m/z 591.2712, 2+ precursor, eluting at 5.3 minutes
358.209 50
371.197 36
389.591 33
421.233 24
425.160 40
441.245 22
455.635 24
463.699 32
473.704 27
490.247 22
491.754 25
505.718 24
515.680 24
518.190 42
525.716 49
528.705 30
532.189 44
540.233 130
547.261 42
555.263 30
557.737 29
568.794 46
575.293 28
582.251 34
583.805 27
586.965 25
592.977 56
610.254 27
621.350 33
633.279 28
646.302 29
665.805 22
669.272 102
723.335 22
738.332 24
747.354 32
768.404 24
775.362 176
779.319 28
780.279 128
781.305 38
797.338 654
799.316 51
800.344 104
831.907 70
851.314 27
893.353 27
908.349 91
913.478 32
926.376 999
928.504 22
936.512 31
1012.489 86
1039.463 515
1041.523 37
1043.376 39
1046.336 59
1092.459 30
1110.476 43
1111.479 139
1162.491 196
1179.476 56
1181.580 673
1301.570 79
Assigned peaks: 540.233 = y4 | 669.272 = y5 | 797.338 = y6 | 926.376 = y7 | 463.699 = y7 2+ | 1039.463 = y8 | 1110.476 = y9 | 779.319 = y6-H2O | 908.349 = y7-H2O | 371.197 = internal IEQ
Putative peptide: AAIEQEDYDK [secure, 99%]
Chemical formula: C50H76N12O21 | Monoisotopic mass: 1180.5248 Da | Mass error: +2.6 ppm | Bonds covered: 6 of 9

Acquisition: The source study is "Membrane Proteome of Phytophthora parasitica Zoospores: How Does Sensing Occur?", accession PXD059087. The material is from Phytophthora nicotianae. The protease here was trypsin. Measured on timsTOF Pro.